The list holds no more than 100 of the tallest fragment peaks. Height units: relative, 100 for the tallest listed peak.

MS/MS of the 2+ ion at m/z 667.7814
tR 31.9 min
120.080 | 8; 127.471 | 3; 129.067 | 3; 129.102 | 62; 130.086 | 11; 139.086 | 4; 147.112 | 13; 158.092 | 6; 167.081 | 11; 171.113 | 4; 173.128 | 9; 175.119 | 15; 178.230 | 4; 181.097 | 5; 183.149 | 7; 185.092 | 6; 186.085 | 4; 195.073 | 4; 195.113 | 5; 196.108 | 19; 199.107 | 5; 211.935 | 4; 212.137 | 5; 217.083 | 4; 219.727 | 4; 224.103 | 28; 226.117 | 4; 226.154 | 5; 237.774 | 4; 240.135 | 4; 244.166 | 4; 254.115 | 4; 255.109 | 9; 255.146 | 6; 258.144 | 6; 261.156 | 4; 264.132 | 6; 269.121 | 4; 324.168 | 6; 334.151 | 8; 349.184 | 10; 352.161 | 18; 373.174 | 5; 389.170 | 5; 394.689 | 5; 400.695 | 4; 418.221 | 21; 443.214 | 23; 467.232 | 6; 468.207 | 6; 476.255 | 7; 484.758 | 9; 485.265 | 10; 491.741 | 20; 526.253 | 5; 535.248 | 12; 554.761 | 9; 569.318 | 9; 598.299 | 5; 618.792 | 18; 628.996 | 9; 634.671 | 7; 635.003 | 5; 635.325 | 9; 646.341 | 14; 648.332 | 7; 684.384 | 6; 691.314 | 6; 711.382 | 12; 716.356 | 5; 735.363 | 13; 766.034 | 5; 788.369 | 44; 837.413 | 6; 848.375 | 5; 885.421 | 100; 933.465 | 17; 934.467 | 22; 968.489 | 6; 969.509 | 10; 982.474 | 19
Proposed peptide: GAGS(+79.97)PPPASDWGR (confidence 99%)
Modified residues: phosphorylation on S4; Calculated monoisotopic mass: 1333.5452 Da; From protein: F-box only protein 4 (Fbxo4, Q8CHQ0); Organism: Mus musculus; Residues whose order the peaks leave open: G1-A2, A8-D10, W11-G12
Peak assignments:
* 175.119 = y1
* 418.221 = y3
* 691.314 = y6
* 788.369 = y7
* 394.689 = y7(2+)
* 885.421 = y8
* 443.214 = y8(2+)
* 982.474 = y9
* 491.741 = y9(2+)
* 129.067 = b2
* 186.085 = b3
* 526.253 = y10-H3PO4(2+)
* 554.761 = y11-H3PO4(2+)
* 255.109 = b4-H3PO4
* 352.161 = b5-H3PO4
* 158.092 = a3
* 618.792 = precursor-H3PO4(2+)
* 468.207 = internal PPASD

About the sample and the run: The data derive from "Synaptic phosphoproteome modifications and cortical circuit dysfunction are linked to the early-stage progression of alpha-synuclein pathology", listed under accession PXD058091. Source organism: Mus musculus. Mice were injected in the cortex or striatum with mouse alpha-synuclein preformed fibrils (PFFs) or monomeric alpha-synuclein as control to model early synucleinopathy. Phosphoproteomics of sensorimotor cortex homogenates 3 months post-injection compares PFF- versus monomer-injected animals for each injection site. Sample conditions: strain: C57; material: sensorimotor cortex homogenate; treatment: alpha-synuclein preformed fibrils; time: 3 months post-injection; extract: phosphopeptide enrichment (PolyMAC). The protease used was trypsin. MS/MS on Orbitrap Fusion Lumos, fragmentation by HCD.